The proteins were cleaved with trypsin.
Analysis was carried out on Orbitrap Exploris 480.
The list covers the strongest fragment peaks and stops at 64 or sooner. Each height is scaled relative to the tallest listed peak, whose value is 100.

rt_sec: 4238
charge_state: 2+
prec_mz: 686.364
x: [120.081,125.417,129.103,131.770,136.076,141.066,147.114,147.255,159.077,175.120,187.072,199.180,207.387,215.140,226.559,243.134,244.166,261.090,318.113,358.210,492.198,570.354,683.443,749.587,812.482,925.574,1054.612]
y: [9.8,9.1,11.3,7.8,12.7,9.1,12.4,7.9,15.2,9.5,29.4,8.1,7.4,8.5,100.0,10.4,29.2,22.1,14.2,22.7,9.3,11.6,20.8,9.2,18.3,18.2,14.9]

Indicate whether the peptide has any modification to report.
No modification to report.

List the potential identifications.
GEMELEIIVNPK
Match confidence: near certain

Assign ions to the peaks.
| m/z | ion |
|---|---|
| 147.114 | y1 |
| 244.166 | y2 |
| 358.210 | y3 |
| 570.354 | y5 |
| 683.443 | y6 |
| 812.482 | y7 |
| 925.574 | y8 |
| 1054.612 | y9 |
| 187.072 | b2 |
| 318.113 | b3 |
| 129.103 | y1-H2O |
| 159.077 | a2 |
| 215.140 | int(EL-CO) |
| 243.134 | int(EL) |
| 261.090 | int(EM) |

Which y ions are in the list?
y1, y2, y3, y5, y6, y7, y8 and y9.

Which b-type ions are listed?
b2 and b3.

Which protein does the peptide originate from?
UTP--glucose-1-phosphate uridylyltransferase (DAEQUDRAFT_746245, A0A165NMU1, Daedalea quercina), residues 342 to 353; the same sequence is also encoded elsewhere (other genes: 1).